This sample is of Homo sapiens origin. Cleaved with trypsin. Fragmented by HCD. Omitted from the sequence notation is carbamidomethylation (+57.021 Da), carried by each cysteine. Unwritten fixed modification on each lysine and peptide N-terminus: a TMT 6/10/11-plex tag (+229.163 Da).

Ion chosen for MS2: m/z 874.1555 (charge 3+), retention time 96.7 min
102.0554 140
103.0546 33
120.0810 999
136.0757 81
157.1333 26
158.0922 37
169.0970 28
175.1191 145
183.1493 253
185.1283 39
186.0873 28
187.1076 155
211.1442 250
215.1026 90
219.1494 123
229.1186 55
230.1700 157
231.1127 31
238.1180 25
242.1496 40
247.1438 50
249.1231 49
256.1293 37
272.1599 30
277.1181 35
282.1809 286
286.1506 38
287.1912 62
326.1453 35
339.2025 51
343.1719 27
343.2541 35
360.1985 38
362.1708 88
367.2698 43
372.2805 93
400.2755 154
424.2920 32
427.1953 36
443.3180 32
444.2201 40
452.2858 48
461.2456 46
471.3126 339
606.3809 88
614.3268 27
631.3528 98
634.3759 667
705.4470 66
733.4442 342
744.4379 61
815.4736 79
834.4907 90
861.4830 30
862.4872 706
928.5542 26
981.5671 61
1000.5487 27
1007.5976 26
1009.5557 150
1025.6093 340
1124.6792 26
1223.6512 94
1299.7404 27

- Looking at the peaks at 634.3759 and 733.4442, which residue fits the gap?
  gap=99.0683; residue=valine (V); residue mass=99.0684

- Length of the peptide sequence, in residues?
  The peptide is 23 residues long.

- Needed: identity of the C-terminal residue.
  R, that is, arginine.

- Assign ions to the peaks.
  * 102.06 = E immonium
* 120.08 = F immonium
* 136.08 = Y immonium
* 157.13 = int IA-CO
* 158.09 = y1-NH3
* 169.10 = int VS-H2O
* 175.12 = y1
* 183.15 = int PL-CO
* 185.13 = int IA
* 186.09 = int GQ
* 187.11 = int VS
* 211.14 = int PL
* 215.10 = int VD
* 219.15 = int FV-CO
* 229.12 = int VE
* 230.17 = cleaved tag
* 242.15 = int AIG
* 247.14 = int FV
* 249.12 = int EF-CO
* 272.16 = int GLT
* 277.12 = int EF
* 282.18 = int PLA
* 286.15 = y2-NH3
* 287.19 = b1
* 343.17 = y3-NH3
* 360.20 = y3
* 362.17 = int FVD
* 372.28 = a2
* 400.28 = b2
* 443.32 = a3
* 444.22 = y4-NH3
* 452.29 = int PLAIG
* 461.25 = y4
* 471.31 = b3
* 606.38 = a4
* 614.33 = y6-NH3
* 631.35 = y6
* 634.38 = b4
* 705.45 = a5
* 733.44 = b5
* 744.44 = y7
* 815.47 = y8
* 834.49 = a6
* 862.49 = b6
* 928.55 = y9
* 981.57 = a7
* 1007.60 = y10-H2O
* 1009.56 = b7
* 1025.61 = y10
* 1124.68 = y11
* 1223.65 = b9

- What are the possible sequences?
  {"GIAYVEFVDVSSVPLAIGLTGQR": "99%"}

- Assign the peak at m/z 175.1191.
  m/z 175.1191 corresponds to y1, i.e. the last residue (R), charge 1+.

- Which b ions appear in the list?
  b1, b2, b3, b4, b5, b6, b7 and b9.

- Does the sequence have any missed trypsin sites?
  Zero missed sites.